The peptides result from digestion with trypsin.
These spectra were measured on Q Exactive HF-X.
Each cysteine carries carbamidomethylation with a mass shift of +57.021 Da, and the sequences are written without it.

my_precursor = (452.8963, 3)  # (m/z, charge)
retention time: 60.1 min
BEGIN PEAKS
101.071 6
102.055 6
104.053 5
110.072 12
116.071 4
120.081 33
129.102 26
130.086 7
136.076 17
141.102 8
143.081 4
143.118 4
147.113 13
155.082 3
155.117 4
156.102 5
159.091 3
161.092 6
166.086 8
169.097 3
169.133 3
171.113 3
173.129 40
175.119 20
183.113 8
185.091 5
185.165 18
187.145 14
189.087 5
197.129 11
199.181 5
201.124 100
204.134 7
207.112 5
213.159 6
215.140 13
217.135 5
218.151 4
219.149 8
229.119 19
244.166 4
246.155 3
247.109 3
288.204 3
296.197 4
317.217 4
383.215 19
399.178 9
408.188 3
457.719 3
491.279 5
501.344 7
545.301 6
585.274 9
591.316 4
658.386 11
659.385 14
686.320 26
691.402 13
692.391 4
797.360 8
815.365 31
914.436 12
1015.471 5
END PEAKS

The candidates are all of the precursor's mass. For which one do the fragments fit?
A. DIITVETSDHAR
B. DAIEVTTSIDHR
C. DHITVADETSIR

A fits best. The matched b and y ions number 11 for A, 1 for B and 2 for C.

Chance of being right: 99%
Identified fragments: {"102.06": "immonium E", "110.07": "immonium H", "161.09": "internal TS-CO", "175.12": "y(1)", "187.15": "internal IT-CO", "189.09": "internal TS", "197.13": "internal IT-H2O", "201.12": "a(2)", "215.14": "internal IT", "229.12": "b(2)", "246.16": "y(2)", "383.22": "y(3)", "399.18": "y(7)-H2O²⁺", "408.19": "y(7)²⁺", "457.72": "y(8)²⁺", "585.27": "y(5)", "686.32": "y(6)", "797.36": "y(7)-H2O", "815.37": "y(7)", "914.44": "y(8)", "1015.47": "y(9)"}